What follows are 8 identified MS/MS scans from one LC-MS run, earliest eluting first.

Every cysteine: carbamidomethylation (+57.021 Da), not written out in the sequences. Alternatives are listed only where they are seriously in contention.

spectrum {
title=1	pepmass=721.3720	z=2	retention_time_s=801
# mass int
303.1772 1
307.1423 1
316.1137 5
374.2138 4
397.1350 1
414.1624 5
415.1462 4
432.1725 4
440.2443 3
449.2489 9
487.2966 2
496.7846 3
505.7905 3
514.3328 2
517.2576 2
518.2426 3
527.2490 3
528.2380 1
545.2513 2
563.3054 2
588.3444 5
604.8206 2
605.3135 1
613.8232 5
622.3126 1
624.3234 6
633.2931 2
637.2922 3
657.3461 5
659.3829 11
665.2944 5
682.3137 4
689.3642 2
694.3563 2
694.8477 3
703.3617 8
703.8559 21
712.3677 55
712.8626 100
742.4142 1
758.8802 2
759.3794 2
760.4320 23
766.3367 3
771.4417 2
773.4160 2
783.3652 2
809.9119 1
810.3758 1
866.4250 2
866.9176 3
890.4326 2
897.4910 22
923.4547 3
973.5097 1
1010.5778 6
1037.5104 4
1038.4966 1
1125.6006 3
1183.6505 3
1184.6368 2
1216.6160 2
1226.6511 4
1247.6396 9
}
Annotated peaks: 303.1772 y2, 374.2138 y3, 487.2966 y4, 588.3444 y5, 659.3829 y6, 760.4320 y7, 897.4910 y8, 449.2489 y8(2+), 1010.5778 y9, 505.7905 y9(2+), 1125.6006 y10, 563.3054 y10(2+), 1226.6511 y11, 613.8232 y11(2+), 657.3461 y12(2+), 432.1725 b4, 545.2513 b5, 682.3137 b6, 783.3652 b7, 742.4142 y7-18, 440.2443 y8-18(2+), 496.7846 y9-18(2+), 604.8206 y11-18(2+), 605.3135 y11-17(2+), 414.1624 b4-18, 415.1462 b4-17, 527.2490 b5-18, 528.2380 b5-17, 665.2944 b6-17, 766.3367 b7-17, 517.2576 a5, 712.3677 p-18(2+), 712.8626 p-17(2+)
Call: QSTDLHTATLAQR (almost certain)

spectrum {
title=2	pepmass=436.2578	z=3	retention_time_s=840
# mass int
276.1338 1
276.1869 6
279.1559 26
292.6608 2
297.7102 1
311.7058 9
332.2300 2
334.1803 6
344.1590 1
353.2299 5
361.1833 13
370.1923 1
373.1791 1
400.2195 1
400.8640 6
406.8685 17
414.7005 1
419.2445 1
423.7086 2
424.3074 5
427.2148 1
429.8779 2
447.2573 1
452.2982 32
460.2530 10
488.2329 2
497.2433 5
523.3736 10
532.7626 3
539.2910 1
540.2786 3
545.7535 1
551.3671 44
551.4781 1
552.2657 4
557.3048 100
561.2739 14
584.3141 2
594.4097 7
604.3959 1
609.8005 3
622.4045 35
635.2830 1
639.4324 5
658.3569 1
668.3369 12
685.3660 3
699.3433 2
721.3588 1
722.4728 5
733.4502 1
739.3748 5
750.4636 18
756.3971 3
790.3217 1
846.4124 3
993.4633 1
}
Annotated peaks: 361.1833 y3, 460.2530 y4, 557.3048 y5, 279.1559 y5(2+), 685.3660 y6, 756.3971 y7, 353.2299 b3, 452.2982 b4, 551.3671 b5, 276.1869 b5(2+), 622.4045 b6, 311.7058 b6(2+), 750.4636 b7, 344.1590 y3-17, 539.2910 y5-18, 540.2786 y5-17, 668.3369 y6-17, 334.1803 y6-18(2+), 739.3748 y7-17, 370.1923 y7-17(2+), 604.3959 b6-18, 523.3736 a5, 594.4097 a6, 722.4728 a7
Call: RPVVVAQPVEGR (almost certain)
Likely also present: SPGAFFDHDKGK [z=3] - 332.2300 y3, 447.2573 y4, 584.3141 y5, 699.3433 y6, 846.4124 y7

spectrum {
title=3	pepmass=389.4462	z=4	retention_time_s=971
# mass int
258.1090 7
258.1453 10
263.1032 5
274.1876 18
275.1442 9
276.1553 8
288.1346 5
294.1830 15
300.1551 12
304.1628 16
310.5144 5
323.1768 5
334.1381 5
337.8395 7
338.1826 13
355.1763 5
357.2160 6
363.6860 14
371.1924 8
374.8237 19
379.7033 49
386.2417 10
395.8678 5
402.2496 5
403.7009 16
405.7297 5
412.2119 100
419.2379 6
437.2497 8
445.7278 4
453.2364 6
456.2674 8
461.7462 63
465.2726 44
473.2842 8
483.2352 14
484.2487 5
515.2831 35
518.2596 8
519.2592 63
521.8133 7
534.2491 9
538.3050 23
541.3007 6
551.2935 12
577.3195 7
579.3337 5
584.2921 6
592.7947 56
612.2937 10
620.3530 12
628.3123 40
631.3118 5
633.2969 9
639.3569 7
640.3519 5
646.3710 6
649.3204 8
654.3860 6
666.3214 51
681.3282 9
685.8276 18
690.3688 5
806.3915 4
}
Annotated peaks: 304.1628 y2, 363.6860 y5(2+), 412.2119 y6(2+), 275.1442 y6(3+), 461.7462 y7(2+), 519.2592 y8(2+), 592.7947 y9(2+), 628.3123 y10(2+), 685.8276 y11(2+), 300.1551 b3, 371.1924 b4, 518.2596 b5, 355.1763 y5-17(2+), 806.3915 y6-17, 403.7009 y6-17(2+), 453.2364 y7-17(2+), 258.1090 int ADA, 263.1032 int FD, 334.1381 int DAF
Call: LADAFDVPHREER (almost certain)

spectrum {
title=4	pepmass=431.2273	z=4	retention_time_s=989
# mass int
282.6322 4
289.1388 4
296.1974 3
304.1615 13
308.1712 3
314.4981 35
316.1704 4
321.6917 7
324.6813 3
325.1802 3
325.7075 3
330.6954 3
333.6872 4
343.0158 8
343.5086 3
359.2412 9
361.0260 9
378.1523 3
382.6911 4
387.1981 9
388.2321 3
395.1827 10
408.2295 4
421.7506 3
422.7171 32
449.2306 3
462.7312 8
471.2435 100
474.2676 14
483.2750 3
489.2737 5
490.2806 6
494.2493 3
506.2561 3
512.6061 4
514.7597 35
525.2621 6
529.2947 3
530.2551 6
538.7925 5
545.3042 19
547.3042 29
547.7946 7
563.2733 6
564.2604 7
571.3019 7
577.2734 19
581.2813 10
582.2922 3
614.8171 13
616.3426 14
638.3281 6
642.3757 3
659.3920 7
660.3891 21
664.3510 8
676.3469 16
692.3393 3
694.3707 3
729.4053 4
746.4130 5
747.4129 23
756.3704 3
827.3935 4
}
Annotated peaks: 304.1615 y2, 530.2551 y4, 387.1981 y6(2+), 422.7171 y7(2+), 471.2435 y8(2+), 314.4981 y8(3+), 514.7597 y9(2+), 343.5086 y9(3+), 571.3019 y10(2+), 614.8171 y11(2+), 664.3510 y12(2+), 512.6061 y14(3+), 395.1827 b3, 494.2493 b4, 581.2813 b5, 694.3707 b6, 756.3704 y6-17, 827.3935 y7-17, 462.7312 y8-17(2+), 563.2733 b5-18, 308.1712 int AHV, 638.3281 int PASRPE
Call: WAHVSISPASRPEER (highly likely)

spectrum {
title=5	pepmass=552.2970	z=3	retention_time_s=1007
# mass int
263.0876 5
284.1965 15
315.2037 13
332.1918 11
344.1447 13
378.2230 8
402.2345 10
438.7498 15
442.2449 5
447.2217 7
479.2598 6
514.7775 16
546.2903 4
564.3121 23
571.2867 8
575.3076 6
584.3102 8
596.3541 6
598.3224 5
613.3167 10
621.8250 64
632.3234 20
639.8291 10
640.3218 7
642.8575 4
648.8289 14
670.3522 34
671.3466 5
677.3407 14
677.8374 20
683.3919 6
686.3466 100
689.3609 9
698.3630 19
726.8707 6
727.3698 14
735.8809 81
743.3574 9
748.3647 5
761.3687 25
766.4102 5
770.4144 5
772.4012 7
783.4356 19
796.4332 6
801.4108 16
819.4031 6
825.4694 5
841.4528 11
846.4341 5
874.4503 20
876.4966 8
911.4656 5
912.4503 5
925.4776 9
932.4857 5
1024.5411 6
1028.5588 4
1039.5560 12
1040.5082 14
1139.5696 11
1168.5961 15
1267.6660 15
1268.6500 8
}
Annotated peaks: 332.1918 y3, 447.2217 y4, 546.2903 y5, 801.4108 y8, 479.2598 y9(2+), 514.7775 y10(2+), 564.3121 y11(2+), 621.8250 y12(2+), 686.3466 y13(2+), 735.8809 y14(2+), 284.1965 b3, 613.3167 y12-17(2+), 677.3407 y13-18(2+), 677.8374 y13-17(2+), 726.8707 y14-18(2+), 727.3698 y14-17(2+), 344.1447 int VED, 598.3224 int PGTVDK
Call: ALVEDVARPGTVDKQG (almost certain)

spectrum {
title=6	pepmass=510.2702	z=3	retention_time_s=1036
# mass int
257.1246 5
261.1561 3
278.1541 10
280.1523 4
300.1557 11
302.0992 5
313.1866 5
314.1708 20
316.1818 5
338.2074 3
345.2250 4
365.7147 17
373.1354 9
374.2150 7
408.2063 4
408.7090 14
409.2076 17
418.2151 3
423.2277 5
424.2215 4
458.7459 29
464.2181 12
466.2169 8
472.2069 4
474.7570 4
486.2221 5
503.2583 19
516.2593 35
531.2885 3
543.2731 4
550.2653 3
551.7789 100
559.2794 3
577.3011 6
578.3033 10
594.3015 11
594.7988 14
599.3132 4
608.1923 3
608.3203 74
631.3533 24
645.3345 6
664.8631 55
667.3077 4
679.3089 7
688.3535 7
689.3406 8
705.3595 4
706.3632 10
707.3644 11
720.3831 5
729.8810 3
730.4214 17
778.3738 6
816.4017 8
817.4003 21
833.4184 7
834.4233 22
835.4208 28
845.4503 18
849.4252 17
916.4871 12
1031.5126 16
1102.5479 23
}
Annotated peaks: 374.2150 y3, 503.2583 y4, 631.3533 y5, 316.1818 y5(2+), 730.4214 y6, 365.7147 y6(2+), 845.4503 y7, 423.2277 y7(2+), 916.4871 y8, 458.7459 y8(2+), 1031.5126 y9, 516.2593 y9(2+), 1102.5479 y10, 551.7789 y10(2+), 608.3203 y11(2+), 664.8631 y12(2+), 314.1708 b3, 578.3033 b11(2+), 599.3132 y11-18(2+), 720.3831 y13-18(2+), 300.1557 int LAD, 302.0992 int DAD, 373.1354 int ADAD
Call: AELLADADVKEQAR (almost certain)
Likely also present: AIQQLGEMK [z=2] - 278.1541 y2, 313.1866 b3, 464.2181 y4, 577.3011 y5, 705.3595 y6, 833.4184 y7

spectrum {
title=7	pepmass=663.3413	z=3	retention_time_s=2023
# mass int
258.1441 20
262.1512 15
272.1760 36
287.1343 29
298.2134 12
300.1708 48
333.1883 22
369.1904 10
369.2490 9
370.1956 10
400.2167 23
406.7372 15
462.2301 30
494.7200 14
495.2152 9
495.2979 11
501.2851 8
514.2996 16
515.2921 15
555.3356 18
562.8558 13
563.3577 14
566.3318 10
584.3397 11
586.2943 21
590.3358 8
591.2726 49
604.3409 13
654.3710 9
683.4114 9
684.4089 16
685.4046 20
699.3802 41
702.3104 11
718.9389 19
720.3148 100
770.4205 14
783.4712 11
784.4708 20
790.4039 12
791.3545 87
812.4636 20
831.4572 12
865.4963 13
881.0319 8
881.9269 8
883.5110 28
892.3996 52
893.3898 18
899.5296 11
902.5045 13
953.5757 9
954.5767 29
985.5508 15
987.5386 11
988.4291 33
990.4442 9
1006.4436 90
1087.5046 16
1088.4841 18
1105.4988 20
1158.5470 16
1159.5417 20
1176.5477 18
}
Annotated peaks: 262.1512 y2, 333.1883 y3, 462.2301 y4, 591.2726 y5, 720.3148 y6, 791.3545 y7, 892.3996 y8, 1006.4436 y9, 1105.4988 y10, 1176.5477 y11, 300.1708 b2, 586.2943 b5, 699.3802 b6, 812.4636 b7, 883.5110 b8, 287.1343 y5-18(2+), 702.3104 y6-18, 988.4291 y9-18, 494.7200 y9-18(2+), 495.2152 y9-17(2+), 1087.5046 y10-18, 1088.4841 y10-17, 1158.5470 y11-18, 369.1904 b3-18, 865.4963 b8-18, 272.1760 a2, 784.4708 a7, 298.2134 int ALL, 369.2490 int ALLA, 400.2167 int SQAL, 1159.5417 y11-18 M+1
Call: LWSQALLAVNTAEEEASR (almost certain)
Likely also present: GLSIGIVGLPNVGK [z=2] - 258.1441 b3, 514.2996 y5, 783.4712 y8, 953.5757 y10

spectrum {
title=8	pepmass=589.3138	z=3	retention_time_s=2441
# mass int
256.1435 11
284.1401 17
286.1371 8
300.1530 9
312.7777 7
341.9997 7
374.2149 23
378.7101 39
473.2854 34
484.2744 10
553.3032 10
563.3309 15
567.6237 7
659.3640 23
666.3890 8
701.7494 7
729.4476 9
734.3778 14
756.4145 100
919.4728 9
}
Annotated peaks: 374.2149 y4, 473.2854 y5, 659.3640 y6, 756.4145 y7, 378.7101 y7(2+), 919.4728 y8, 734.3778 b7, 256.1435 int PW-28, 284.1401 int PW, 300.1530 int IAD
Call: YSIADIALYPWVAGAR (highly likely)

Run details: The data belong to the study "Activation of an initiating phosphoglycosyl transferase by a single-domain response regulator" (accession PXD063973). Taxonomy: Myxococcus xanthus DK 1622. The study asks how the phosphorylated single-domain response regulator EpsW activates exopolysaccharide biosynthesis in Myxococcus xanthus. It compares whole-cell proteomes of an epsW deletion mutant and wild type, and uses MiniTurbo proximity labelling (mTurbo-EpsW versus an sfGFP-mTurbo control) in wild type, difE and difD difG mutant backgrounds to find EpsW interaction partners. Conditions of this sample: strain: DK1622 background; material: cells. For digestion, trypsin was used. Acquisition: HCD on Orbitrap Exploris 480.